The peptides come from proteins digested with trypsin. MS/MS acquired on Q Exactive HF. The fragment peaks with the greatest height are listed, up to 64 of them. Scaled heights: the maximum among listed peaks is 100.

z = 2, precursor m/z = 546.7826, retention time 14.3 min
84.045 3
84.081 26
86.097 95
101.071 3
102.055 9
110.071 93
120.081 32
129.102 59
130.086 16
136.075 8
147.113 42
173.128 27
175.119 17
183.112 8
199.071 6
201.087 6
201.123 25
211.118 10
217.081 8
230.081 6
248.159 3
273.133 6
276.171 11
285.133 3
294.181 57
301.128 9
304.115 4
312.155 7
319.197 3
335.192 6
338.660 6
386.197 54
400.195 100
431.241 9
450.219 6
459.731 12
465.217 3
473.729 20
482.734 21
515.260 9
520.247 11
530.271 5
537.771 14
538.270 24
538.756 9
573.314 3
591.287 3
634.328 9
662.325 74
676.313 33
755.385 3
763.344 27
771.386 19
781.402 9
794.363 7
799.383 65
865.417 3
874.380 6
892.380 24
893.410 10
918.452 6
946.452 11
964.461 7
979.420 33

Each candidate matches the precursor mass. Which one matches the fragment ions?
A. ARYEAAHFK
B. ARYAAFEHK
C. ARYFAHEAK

A fits best. How many b and y ions does each candidate match? 12 for A, 4 for B and 5 for C.

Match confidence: very high
Ion assignments: 84.045 immonium E-H2O, 84.081 immonium K-NH3, 102.055 immonium E, 110.071 immonium H, 120.081 immonium F, 129.102 y1-H2O, 130.086 y1-NH3, 136.075 immonium Y, 147.113 y1, 201.087 internal EA, 211.118 b2-NH3, 276.171 y2-H2O, 285.133 internal HF, 294.181 y2, 400.195 b7 2+, 431.241 y3, 465.217 b8-NH3 2+, 473.729 b8 2+, 520.247 b4, 537.771 precursor-H2O 2+, 538.270 precursor-NH3 2+, 573.314 y5, 591.287 b5, 634.328 a6, 662.325 b6, 771.386 a7, 799.383 b7, 865.417 y7, 918.452 a8, 946.452 b8